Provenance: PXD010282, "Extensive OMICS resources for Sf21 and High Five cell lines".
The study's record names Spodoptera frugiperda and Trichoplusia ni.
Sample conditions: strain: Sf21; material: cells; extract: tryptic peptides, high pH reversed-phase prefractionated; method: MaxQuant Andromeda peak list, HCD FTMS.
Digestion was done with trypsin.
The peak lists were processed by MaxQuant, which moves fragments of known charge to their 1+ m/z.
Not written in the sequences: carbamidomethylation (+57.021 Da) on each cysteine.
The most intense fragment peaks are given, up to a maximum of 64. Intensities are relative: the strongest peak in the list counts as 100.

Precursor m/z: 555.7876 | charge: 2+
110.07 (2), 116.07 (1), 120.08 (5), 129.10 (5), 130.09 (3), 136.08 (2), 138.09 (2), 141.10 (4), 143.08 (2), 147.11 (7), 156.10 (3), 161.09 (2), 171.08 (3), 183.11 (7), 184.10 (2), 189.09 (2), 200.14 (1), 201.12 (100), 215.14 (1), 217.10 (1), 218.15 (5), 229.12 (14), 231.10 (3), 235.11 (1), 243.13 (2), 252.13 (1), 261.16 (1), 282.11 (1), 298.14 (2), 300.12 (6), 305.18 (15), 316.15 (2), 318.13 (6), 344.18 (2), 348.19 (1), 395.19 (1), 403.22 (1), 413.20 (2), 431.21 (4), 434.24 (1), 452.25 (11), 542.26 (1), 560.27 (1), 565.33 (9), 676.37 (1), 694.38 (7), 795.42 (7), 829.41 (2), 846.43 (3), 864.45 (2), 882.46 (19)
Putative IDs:
1. DLSTELFSAK (0.50)
2. DISTELFSAK (0.50)
Leucine and isoleucine cannot be told apart here.
Ion assignments for the first candidate: 147.11 -> y1; 218.15 -> y2; 305.18 -> y3; 452.25 -> y4; 565.33 -> y5; 694.38 -> y6; 795.42 -> y7; 882.46 -> y8; 229.12 -> b2; 316.15 -> b3; 129.10 -> y1-H2O; 130.09 -> y1-NH3; 200.14 -> y2-H2O; 434.24 -> y4-H2O; 676.37 -> y6-H2O; 864.45 -> y8-H2O; 298.14 -> b3-H2O; 201.12 -> a2; 161.09 -> internal-ST-CO; 171.08 -> internal-ST-H2O; 189.09 -> internal-ST; 215.14 -> internal-EL-CO; 217.10 -> internal-FS-H2O; 231.10 -> internal-TE; 235.11 -> internal-FS; 243.13 -> internal-EL; 261.16 -> internal-LF; 300.12 -> internal-STE-H2O; 318.13 -> internal-STE; 344.18 -> internal-TEL; 348.19 -> internal-LFS; 431.21 -> internal-LSTE; 120.08 -> F immonium